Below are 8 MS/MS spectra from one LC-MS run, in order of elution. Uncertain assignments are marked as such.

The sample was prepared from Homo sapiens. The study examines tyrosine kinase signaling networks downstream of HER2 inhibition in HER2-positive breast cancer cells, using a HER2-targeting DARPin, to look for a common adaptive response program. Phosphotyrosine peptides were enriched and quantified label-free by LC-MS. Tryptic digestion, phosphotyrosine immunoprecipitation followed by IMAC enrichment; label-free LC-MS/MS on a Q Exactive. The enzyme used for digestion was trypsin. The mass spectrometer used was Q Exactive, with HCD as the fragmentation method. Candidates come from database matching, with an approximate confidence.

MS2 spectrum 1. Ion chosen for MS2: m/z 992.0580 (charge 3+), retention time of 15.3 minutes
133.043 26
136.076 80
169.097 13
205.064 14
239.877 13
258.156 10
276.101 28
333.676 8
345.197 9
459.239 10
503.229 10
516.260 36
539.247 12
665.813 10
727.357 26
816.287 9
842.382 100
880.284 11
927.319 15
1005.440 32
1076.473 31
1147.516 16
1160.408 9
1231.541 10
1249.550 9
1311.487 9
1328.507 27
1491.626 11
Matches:
1. [TMT6plex]-DGGGPGGDYAAM[Oxidation]GAC[Carbamidomethyl]PASEQGY[Phospho]EEM[Oxidation]R (probable)
2. [TMT6plex]-DGGGPGGDYAAM[Oxidation]GAC[Carbamidomethyl]PAS[Phospho]EQGYEEM[Oxidation]R (outside chance)
Same sequence; the site is what is uncertain.
Organism: Homo sapiens
Measured neutral mass: 2973.152 Da
What each peak is, assuming the first:
immonium C(cam): 133.043
immonium Y: 136.076
internal PA: 169.097
internal M[Oxidation]G: 205.064
y2-CH4SO: 258.156
internal AM[Oxidation]G: 276.101
b1: 345.197
b3: 459.239
b4: 516.260
b7: 727.357
y6-CH4SO: 816.287
b8: 842.382
y6: 880.284
b9: 1005.440
b10: 1076.473
b11: 1147.516
y11-CH4SO: 1328.507

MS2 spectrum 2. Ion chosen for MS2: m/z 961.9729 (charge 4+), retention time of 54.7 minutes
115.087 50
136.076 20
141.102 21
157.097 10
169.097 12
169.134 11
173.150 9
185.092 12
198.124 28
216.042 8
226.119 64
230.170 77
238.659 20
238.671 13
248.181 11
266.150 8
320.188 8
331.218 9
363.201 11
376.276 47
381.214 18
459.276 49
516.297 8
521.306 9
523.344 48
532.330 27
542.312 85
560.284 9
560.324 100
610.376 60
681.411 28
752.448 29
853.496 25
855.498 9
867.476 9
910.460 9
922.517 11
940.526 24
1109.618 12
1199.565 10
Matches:
1. [TMT6plex]-TQTPPVSPAPQPTEERLPSS[Phospho]PVY[Phospho]EDAASFK[TMT6plex] (uncertain)
2. [TMT6plex]-TQTPPVSPAPQPTEERLPS[Phospho]SPVY[Phospho]EDAASFK[TMT6plex] (outside chance)
3. [TMT6plex]-TQTPPVSPAPQPT[Phospho]EERLPSSPVY[Phospho]EDAASFK[TMT6plex] (outside chance)
4. [TMT6plex]-TQTPPVSPAPQPTEERLPS[Phospho]S[Phospho]PVYEDAASFK[TMT6plex] (outside chance)
Same sequence; the site is what is uncertain.
Measured neutral mass: 3843.862 Da
What each peak is, assuming the first:
immonium Y: 136.076
internal PA-CO: 141.102
internal SP-CO: 157.097
internal PA: 169.097
internal SP: 185.092
internal PQ-CO: 198.124
immonium Y(ph): 216.042
internal PQ: 226.119
whole tag: 230.170
internal PAP: 266.150
b1: 331.218
y1: 376.276
internal PPVS: 381.214
b2: 459.276
y2: 523.344
a3: 532.330
b3-H2O: 542.312
b3: 560.324
y3: 610.376
y4: 681.411
y5: 752.448
b6: 853.496
y6: 867.476
b7-H2O: 922.517
b7: 940.526

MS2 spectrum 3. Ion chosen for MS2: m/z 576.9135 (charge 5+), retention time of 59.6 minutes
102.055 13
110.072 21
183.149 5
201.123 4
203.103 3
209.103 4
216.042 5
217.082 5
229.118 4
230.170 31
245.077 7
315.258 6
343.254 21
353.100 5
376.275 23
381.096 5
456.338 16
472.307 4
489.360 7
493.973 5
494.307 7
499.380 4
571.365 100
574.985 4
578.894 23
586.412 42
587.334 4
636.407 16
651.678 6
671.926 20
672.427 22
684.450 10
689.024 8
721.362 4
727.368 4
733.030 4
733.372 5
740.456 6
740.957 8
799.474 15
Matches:
1. [TMT6plex]-LLDIDETEY[Phospho]HADGGK[TMT6plex]VPIK[TMT6plex] (uncertain)
2. [TMT6plex]-LLDIDET[Phospho]EYHADGGK[TMT6plex]VPIK[TMT6plex] (uncertain)
Same sequence; the site is what is uncertain.
Organism: Homo sapiens
Measured neutral mass: 2879.531 Da
What each peak is, assuming the first:
immonium E: 102.055
immonium H: 110.072
internal LD-CO: 201.123
internal HA: 209.103
immonium Y(ph): 216.042
internal DE-CO: 217.082
internal LD: 229.118
whole tag: 230.170
internal DE: 245.077
a1: 315.258
b1: 343.254
internal Y[Phospho]H-CO: 353.100
y1: 376.275
internal Y[Phospho]H: 381.096
b2: 456.338
internal GGK[TMT6plex]: 472.307
y2: 489.360
y10(3+): 493.973
y10(3+) iso1: 494.307
b3: 571.365
y11(3+): 574.985
y7(2+): 578.894
y3: 586.412
internal DGGK[TMT6plex]: 587.334
y8(2+): 636.407
y13(3+): 651.678
y9(2+): 671.926
y9(2+) iso1: 672.427
b4: 684.450
y15(3+): 733.030
y10(2+): 740.456
y10(2+) iso1: 740.957
b5: 799.474

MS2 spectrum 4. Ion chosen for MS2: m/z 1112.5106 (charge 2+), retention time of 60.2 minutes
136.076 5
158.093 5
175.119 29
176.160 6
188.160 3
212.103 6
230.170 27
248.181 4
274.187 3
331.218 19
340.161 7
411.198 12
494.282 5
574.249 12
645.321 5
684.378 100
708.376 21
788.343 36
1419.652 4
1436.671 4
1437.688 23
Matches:
1. [TMT6plex]-TY[Phospho]VDPFTYEDPNQAVR (probable)
Organism: Homo sapiens
Measured neutral mass: 2223.007 Da
What each peak is:
immonium Y: 136.076
y1-NH3: 158.093
y1: 175.119
internal PN: 212.103
whole tag: 230.170
y2: 274.187
b1: 331.218
internal PNQ: 340.161
internal PNQA: 411.198
b2: 574.249
a3: 645.321
y6: 684.378
b4: 788.343
y12-NH3: 1419.652
y12: 1436.671

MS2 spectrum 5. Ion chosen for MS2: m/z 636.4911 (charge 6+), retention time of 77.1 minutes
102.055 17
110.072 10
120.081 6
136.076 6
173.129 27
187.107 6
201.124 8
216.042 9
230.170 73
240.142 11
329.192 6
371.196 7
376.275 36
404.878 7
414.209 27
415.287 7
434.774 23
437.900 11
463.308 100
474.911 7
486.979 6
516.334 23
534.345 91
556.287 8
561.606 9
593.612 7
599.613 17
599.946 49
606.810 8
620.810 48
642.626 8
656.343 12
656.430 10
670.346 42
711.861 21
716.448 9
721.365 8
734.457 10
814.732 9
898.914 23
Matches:
1. [TMT6plex]-SK[TMT6plex]GHY[Phospho]EVT[Phospho]GSDDETGK[TMT6plex]LQGSGVSLASK[TMT6plex] (favoured)
2. [TMT6plex]-SK[TMT6plex]GHY[Phospho]EVTGS[Phospho]DDETGK[TMT6plex]LQGSGVSLASK[TMT6plex] (outside chance)
Same sequence; the site is what is uncertain.
Organism: Homo sapiens
Measured neutral mass: 3812.903 Da
What each peak is, assuming the first:
immonium E: 102.055
immonium H: 110.072
immonium Y: 136.076
internal SL-CO: 173.129
internal VS: 187.107
internal SL: 201.124
immonium Y(ph): 216.042
whole tag: 230.170
b5(3+): 371.196
y1: 376.275
b6(3+): 414.209
internal K[TMT6plex]G: 415.287
b4(2+): 434.774
y2: 463.308
y3-H2O: 516.334
y3: 534.345
b5(2+): 556.287
b6(2+): 620.810
internal GK[TMT6plex]LQ: 656.430
b7(2+): 670.346
b8-H3PO4(2+): 711.861
y5-H2O: 716.448
y5: 734.457
b12-H3PO4(2+): 898.914

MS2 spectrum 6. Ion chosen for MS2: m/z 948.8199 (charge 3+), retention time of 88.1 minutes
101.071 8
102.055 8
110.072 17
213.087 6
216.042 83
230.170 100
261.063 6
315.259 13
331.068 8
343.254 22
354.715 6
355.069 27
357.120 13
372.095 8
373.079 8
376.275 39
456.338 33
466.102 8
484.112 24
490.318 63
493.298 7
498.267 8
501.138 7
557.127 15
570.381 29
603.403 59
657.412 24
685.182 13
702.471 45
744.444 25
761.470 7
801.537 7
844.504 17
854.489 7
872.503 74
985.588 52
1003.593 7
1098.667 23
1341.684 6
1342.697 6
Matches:
1. [TMT6plex]-LINSSQLLY[Phospho]QEY[Phospho]SDVVLNK[TMT6plex] (probable)
Organism: Homo sapiens
Measured neutral mass: 2843.438 Da
What each peak is:
immonium Q: 101.071
immonium E: 102.055
immonium Y(ph): 216.042
whole tag: 230.170
a1: 315.259
internal Y[Phospho]S: 331.068
b1: 343.254
internal EY[Phospho]-H2O: 355.069
internal LY[Phospho]: 357.120
internal Y[Phospho]Q: 372.095
internal EY[Phospho]: 373.079
y1: 376.275
b2: 456.338
y2: 490.318
y7-H2O(2+): 493.298
internal Y[Phospho]QE: 501.138
b3: 570.381
y3: 603.403
b4: 657.412
y4: 702.471
b5: 744.444
y5: 801.537
a6: 844.504
b6-H2O: 854.489
b6: 872.503
b7: 985.588
y7: 1003.593
b8: 1098.667

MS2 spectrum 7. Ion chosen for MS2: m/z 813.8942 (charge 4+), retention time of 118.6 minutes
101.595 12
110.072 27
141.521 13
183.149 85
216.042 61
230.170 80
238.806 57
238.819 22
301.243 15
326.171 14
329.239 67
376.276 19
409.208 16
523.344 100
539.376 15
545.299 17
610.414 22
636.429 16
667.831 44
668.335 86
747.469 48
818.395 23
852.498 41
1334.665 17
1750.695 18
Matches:
1. [TMT6plex]-VPLAHPEDMDPSDNY[Phospho]AEPIDTIFK[TMT6plex] (favoured)
2. [TMT6plex]-VPLAHPEDMDPS[Phospho]DNYAEPIDTIFK[TMT6plex] (outside chance)
Same sequence; the site is what is uncertain.
Organism: Homo sapiens
Measured neutral mass: 3251.548 Da
What each peak is, assuming the first:
immonium H: 110.072
immonium Y(ph): 216.042
whole tag: 230.170
a1: 301.243
internal PID: 326.171
b1: 329.239
y1: 376.276
y2: 523.344
b3: 539.376
b4: 610.414
y3: 636.429
b10(2+): 667.831
b5: 747.469
y5: 852.498
b10: 1334.665

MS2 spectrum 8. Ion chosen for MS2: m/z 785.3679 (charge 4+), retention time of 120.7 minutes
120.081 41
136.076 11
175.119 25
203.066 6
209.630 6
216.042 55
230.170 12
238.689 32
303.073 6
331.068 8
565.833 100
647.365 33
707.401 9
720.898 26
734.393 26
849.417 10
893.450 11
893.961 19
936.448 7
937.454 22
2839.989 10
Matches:
1. [TMT6plex]-WK[TMT6plex]LEDYFETDSSY[Phospho]SDANNFIR (uncertain)
2. [TMT6plex]-WK[TMT6plex]LEDYFETDSS[Phospho]YSDANNFIR (outside chance)
3. [TMT6plex]-WK[TMT6plex]LEDYFETDS[Phospho]SYSDANNFIR (outside chance)
4. [TMT6plex]-WK[TMT6plex]LEDYFET[Phospho]DSSYSDANNFIR (outside chance)
Same sequence; the site is what is uncertain.
Organism: Homo sapiens
Measured neutral mass: 3137.442 Da
What each peak is, assuming the first:
immonium F: 120.081
immonium Y: 136.076
y1: 175.119
internal DS: 203.066
immonium Y(ph): 216.042
whole tag: 230.170
internal SY[Phospho]-CO: 303.073
internal SY[Phospho]: 331.068
b5(2+): 565.833
b6(2+): 647.365
b7(2+): 720.898
y6: 734.393
y7: 849.417
b10(2+): 893.450
y8: 936.448